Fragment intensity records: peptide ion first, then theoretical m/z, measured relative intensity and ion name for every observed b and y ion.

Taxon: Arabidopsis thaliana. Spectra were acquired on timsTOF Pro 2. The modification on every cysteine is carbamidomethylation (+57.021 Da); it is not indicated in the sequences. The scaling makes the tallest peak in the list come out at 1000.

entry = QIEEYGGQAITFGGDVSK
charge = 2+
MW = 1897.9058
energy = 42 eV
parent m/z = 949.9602
mass 371.193; RelativeIntensity 535; ion b3
mass 505.262; RelativeIntensity 491; ion y5
mass 562.283; RelativeIntensity 947; ion y6
mass 709.352; RelativeIntensity 1000; ion y7
mass 810.399; RelativeIntensity 825; ion y8
mass 905.400; RelativeIntensity 605; ion b8
mass 923.483; RelativeIntensity 675; ion y9
mass 976.437; RelativeIntensity 342; ion b9
mass 994.520; RelativeIntensity 211; ion y10
mass 1089.521; RelativeIntensity 412; ion b10
mass 1179.600; RelativeIntensity 96; ion y12
mass 1190.569; RelativeIntensity 833; ion b11
mass 1236.622; RelativeIntensity 430; ion y13
mass 1528.728; RelativeIntensity 430; ion y15
mass 1566.707; RelativeIntensity 430; ion b15

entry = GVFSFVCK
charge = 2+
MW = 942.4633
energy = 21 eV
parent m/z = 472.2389
mass 307.143; RelativeIntensity 1000; ion y2
mass 406.212; RelativeIntensity 621; ion y3
mass 553.280; RelativeIntensity 458; ion y4
mass 637.334; RelativeIntensity 458; ion b6
mass 640.312; RelativeIntensity 641; ion y5
mass 787.381; RelativeIntensity 778; ion y6
mass 797.365; RelativeIntensity 634; ion b7

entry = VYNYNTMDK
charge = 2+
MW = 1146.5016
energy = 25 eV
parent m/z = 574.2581
mass 377.182; RelativeIntensity 596; ion b3
mass 393.180; RelativeIntensity 838; ion y3
mass 494.228; RelativeIntensity 283; ion y4
mass 540.245; RelativeIntensity 1000; ion b4
mass 608.271; RelativeIntensity 505; ion y5
mass 771.334; RelativeIntensity 404; ion y6
mass 885.377; RelativeIntensity 626; ion y7
mass 886.376; RelativeIntensity 384; ion b7
mass 1048.440; RelativeIntensity 858; ion y8

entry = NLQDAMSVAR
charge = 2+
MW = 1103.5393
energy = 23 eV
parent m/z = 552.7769
mass 228.134; RelativeIntensity 331; ion b2
mass 345.224; RelativeIntensity 164; ion y3
mass 356.193; RelativeIntensity 839; ion b3
mass 432.257; RelativeIntensity 439; ion y4
mass 471.220; RelativeIntensity 344; ion b4
mass 542.257; RelativeIntensity 197; ion b5
mass 563.297; RelativeIntensity 226; ion y5
mass 634.334; RelativeIntensity 501; ion y6
mass 673.297; RelativeIntensity 328; ion b6
mass 749.361; RelativeIntensity 1000; ion y7
mass 877.420; RelativeIntensity 535; ion y8

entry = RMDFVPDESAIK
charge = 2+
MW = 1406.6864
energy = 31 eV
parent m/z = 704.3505
mass 260.197; RelativeIntensity 404; ion y2
mass 403.176; RelativeIntensity 1000; ion b3
mass 418.266; RelativeIntensity 637; ion y4
mass 547.309; RelativeIntensity 884; ion y5
mass 550.244; RelativeIntensity 966; ion b4
mass 649.313; RelativeIntensity 68; ion b5
mass 759.388; RelativeIntensity 514; ion y7
mass 861.392; RelativeIntensity 904; ion b7
mass 990.435; RelativeIntensity 479; ion b8
mass 1005.525; RelativeIntensity 356; ion y9
mass 1077.467; RelativeIntensity 62; ion b9
mass 1148.504; RelativeIntensity 363; ion b10

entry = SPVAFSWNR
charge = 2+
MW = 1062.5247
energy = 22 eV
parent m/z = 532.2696
mass 284.160; RelativeIntensity 302; ion b3
mass 355.198; RelativeIntensity 635; ion b4
mass 475.241; RelativeIntensity 409; ion y3
mass 502.266; RelativeIntensity 591; ion b5
mass 562.273; RelativeIntensity 490; ion y4
mass 709.342; RelativeIntensity 1000; ion y5
mass 780.379; RelativeIntensity 629; ion y6
mass 879.447; RelativeIntensity 673; ion y7

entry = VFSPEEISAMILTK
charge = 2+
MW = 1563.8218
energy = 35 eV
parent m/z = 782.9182
mass 247.144; RelativeIntensity 873; ion b2
mass 248.160; RelativeIntensity 1000; ion y2
mass 474.329; RelativeIntensity 704; ion y4
mass 560.271; RelativeIntensity 620; ion b5
mass 605.369; RelativeIntensity 852; ion y5
mass 676.406; RelativeIntensity 535; ion y6
mass 689.314; RelativeIntensity 423; ion b6
mass 763.438; RelativeIntensity 563; ion y7
mass 802.398; RelativeIntensity 507; ion b7
mass 876.522; RelativeIntensity 683; ion y8
mass 1005.565; RelativeIntensity 296; ion y9
mass 1134.608; RelativeIntensity 493; ion y10
mass 1204.592; RelativeIntensity 542; ion b11
mass 1231.660; RelativeIntensity 634; ion y11
mass 1318.692; RelativeIntensity 401; ion y12

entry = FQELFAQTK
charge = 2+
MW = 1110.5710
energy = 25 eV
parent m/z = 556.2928
mass 405.177; RelativeIntensity 931; ion b3
mass 447.256; RelativeIntensity 887; ion y4
mass 518.261; RelativeIntensity 870; ion b4
mass 594.325; RelativeIntensity 1000; ion y5
mass 707.409; RelativeIntensity 583; ion y6
mass 836.451; RelativeIntensity 861; ion y7
mass 964.510; RelativeIntensity 809; ion y8

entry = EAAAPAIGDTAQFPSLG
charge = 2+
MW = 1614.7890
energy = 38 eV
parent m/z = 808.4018
mass 373.208; RelativeIntensity 706; ion y4
mass 511.251; RelativeIntensity 447; ion b6
mass 520.277; RelativeIntensity 821; ion y5
mass 624.335; RelativeIntensity 652; ion b7
mass 796.384; RelativeIntensity 634; ion b9
mass 820.420; RelativeIntensity 812; ion y8
mass 1096.527; RelativeIntensity 973; ion b12
mass 1243.595; RelativeIntensity 688; ion b13
mass 1273.642; RelativeIntensity 1000; ion y13

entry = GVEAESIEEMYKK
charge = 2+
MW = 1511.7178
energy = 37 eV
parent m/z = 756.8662
mass 286.140; RelativeIntensity 724; ion b3
mass 357.177; RelativeIntensity 689; ion b4
mass 438.271; RelativeIntensity 903; ion y3
mass 486.219; RelativeIntensity 517; ion b5
mass 569.312; RelativeIntensity 642; ion y4
mass 686.336; RelativeIntensity 462; ion b7
mass 698.354; RelativeIntensity 793; ion y5
mass 827.397; RelativeIntensity 689; ion y6
mass 940.481; RelativeIntensity 1000; ion y7
mass 1027.513; RelativeIntensity 538; ion y8
mass 1075.461; RelativeIntensity 138; ion b10
mass 1156.555; RelativeIntensity 331; ion y9
mass 1227.593; RelativeIntensity 393; ion y10
mass 1356.635; RelativeIntensity 497; ion y11

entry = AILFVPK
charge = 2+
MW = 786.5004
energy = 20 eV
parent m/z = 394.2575
mass 244.166; RelativeIntensity 979; ion y2
mass 343.234; RelativeIntensity 801; ion y3
mass 490.302; RelativeIntensity 567; ion y4
mass 603.386; RelativeIntensity 1000; ion y5
mass 716.471; RelativeIntensity 667; ion y6

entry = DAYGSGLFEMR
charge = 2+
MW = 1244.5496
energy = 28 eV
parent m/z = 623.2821
mass 306.159; RelativeIntensity 488; ion y2
mass 350.135; RelativeIntensity 573; ion b3
mass 407.156; RelativeIntensity 713; ion b4
mass 582.270; RelativeIntensity 518; ion y4
mass 695.354; RelativeIntensity 708; ion y5
mass 752.376; RelativeIntensity 1000; ion y6
mass 839.408; RelativeIntensity 502; ion y7
mass 896.429; RelativeIntensity 713; ion y8
mass 1059.493; RelativeIntensity 522; ion y9

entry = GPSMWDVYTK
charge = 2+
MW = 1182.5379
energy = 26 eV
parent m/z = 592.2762
mass 373.154; RelativeIntensity 383; ion b4
mass 411.224; RelativeIntensity 290; ion y3
mass 559.233; RelativeIntensity 313; ion b5
mass 625.319; RelativeIntensity 103; ion y5
mass 773.329; RelativeIntensity 197; ion b7
mass 811.398; RelativeIntensity 1000; ion y6
mass 942.439; RelativeIntensity 293; ion y7
mass 1029.471; RelativeIntensity 297; ion y8